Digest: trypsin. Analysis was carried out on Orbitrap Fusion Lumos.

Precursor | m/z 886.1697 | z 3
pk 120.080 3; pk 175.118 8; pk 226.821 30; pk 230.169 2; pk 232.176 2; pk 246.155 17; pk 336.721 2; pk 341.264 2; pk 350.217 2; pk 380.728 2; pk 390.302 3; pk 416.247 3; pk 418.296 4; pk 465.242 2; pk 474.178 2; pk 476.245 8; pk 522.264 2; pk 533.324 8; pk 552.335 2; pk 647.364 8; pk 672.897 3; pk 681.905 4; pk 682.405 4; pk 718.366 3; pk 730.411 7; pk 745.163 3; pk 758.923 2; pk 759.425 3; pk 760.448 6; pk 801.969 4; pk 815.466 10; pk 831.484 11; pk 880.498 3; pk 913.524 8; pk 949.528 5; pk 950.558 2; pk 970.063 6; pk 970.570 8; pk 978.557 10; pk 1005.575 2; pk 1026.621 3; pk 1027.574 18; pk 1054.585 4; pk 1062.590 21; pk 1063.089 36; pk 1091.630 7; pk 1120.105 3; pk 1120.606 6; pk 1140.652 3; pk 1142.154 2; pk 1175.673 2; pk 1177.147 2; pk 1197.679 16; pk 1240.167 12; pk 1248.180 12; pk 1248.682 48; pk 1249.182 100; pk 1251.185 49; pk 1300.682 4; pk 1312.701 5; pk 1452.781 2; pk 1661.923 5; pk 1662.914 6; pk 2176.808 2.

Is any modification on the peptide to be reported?
Affirmative: a TMTpro tag on the N-terminus.

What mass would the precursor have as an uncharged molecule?
Evaluating 3 × (m/z − 1.00728) gives 2655.487 Da.

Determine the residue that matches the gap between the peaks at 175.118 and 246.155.
A difference of 71.037 is observed; it matches alanine (A), residue mass 71.037.

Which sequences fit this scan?
[TMTpro]-LDNLAFPLRDGIPVLLETEAR
Chance of being right: 99%

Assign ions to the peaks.
y1+ at 175.118, y2+ at 246.155, y4+ at 476.245, y6+ at 718.366, y9+ at 1027.574, y10+ at 1140.652, y11+ at 1197.679, y12+ at 1312.701, y18++ at 1005.575, y19++ at 1062.590, y20++ at 1120.105, b1+ at 418.296, b2+ at 533.324, b3+ at 647.364, b4+ at 760.448, b5+ at 831.484, b6+ at 978.557, b9++ at 672.897, b10++ at 730.411, b11++ at 758.923, b12++ at 815.466, b14++ at 913.524, b15++ at 970.063, y15-NH3+ at 1661.923, a1+ at 390.302, a6+ at 950.558, precursor-NH3+++ at 880.498, internal PVLLE at 552.335, immonium F at 120.080, b11++ iso1 at 759.425, b15++ iso1 at 970.570, y19++ iso1 at 1063.089, y20++ iso1 at 1120.606, y15-NH3+ iso1 at 1662.914